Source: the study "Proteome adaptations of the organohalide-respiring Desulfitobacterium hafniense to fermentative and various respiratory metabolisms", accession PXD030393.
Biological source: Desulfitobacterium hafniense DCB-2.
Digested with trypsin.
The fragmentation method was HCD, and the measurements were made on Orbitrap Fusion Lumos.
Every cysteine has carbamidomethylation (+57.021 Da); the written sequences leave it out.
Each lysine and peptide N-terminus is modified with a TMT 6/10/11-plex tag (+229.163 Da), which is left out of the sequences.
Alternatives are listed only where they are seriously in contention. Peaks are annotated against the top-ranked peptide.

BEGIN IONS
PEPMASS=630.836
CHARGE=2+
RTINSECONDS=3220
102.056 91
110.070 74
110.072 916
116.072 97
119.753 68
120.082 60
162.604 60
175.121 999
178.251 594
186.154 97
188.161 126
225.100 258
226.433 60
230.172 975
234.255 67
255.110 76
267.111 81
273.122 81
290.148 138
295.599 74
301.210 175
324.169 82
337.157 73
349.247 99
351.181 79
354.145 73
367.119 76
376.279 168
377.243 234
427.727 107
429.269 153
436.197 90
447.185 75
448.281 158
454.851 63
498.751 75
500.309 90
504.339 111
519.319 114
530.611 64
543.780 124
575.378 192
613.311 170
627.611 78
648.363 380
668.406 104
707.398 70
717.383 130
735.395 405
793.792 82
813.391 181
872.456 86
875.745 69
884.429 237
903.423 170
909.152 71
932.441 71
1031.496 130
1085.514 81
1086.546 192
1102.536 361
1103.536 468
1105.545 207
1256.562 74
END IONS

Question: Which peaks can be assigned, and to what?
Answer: 102.056 [imm. E] | 110.072 [imm. H] | 120.082 [imm. F] | 175.121 [y1] | 225.100 [int(SH)] | 230.172 [tag ion] | 273.122 [y2-17] | 290.148 [y2] | 324.169 [int(SHV)] | 349.247 [a1] | 354.145 [int(ESH)] | 377.243 [b1] | 427.727 [b6-18^2] | 448.281 [b2] | 519.319 [b3] | 543.780 [b8^2] | 613.311 [y5] | 648.363 [b4] | 707.398 [a5] | 717.383 [b5-18] | 735.395 [b5] | 813.391 [y7] | 872.456 [b6] | 884.429 [y8] | 1086.546 [b8]

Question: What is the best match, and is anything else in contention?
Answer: {"FAAESHVDR": "confident, 99%"}

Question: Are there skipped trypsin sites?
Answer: It has none.

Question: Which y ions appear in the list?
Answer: y1, y2, y5, y7 and y8.